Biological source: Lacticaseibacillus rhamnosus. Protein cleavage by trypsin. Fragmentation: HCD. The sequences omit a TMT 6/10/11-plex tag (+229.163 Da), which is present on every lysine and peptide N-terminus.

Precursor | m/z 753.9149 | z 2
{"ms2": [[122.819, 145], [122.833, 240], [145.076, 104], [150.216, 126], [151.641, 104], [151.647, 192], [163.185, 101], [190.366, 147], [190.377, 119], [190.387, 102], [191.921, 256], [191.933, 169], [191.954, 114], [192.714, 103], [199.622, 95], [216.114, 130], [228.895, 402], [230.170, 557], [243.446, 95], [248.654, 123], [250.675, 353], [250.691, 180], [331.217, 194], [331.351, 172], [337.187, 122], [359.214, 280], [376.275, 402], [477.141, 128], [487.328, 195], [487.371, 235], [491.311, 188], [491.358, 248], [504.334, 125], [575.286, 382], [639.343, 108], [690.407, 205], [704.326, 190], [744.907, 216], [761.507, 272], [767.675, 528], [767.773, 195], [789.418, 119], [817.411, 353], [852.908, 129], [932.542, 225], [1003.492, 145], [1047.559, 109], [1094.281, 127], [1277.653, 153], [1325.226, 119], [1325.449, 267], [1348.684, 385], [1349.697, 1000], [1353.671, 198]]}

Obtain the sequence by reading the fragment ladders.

The precursor appears at m/z 753.9149 with charge 2+; its neutral mass is 1505.815 Da.

y series (read from the C-terminus; start 19.018, water plus a proton):
y1 376.275: +357.257 = K(+229.16)
y2 504.334: +128.059 = Q
y3 690.407: +186.073 = W
y5 932.542: +242.135 = a gap (could be E + L/I, in either order)
y6 1047.559: +115.017 = D
Subtracting the last y ion from MH+: 459.26 = a gap (could be E + T, or M + V, after taking off the terminal +229.16, in either order)

We read the b series from the N-terminus, starting from a proton (1.007):
b1 359.214: +358.207 = E with the terminal +229.16
b3 575.286: +216.072 = a gap (could be D + T, or E + S, in either order)
b4 704.326: +129.040 = E
b5 817.411: +113.085 = L/I
b6 1003.492: +186.081 = W
What remains between the final b ion and the whole peptide (MH+, less water)? 485.32 = a gap (could be K(+229.16) + Q, in either order)

Given the precursor mass, the b ion at 359.214 and the y ion at 1047.559 break bonds that are 101.06 apart: T

For the matched peptide, ETDELWQK, the calculated mass is 1505.813 Da. Note that the steps do not separate L from I.

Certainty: very strong, 99%
Peaks accounted for:
- whole tag, 230.170
- a(1), 331.217
- b(1), 359.214
- y(1), 376.275
- y(2), 504.334
- b(3), 575.286
- y(3), 690.407
- b(4), 704.326
- p-H2O++, 744.907
- a(5), 789.418
- b(5), 817.411
- y(5), 932.542
- b(6), 1003.492
- y(6), 1047.559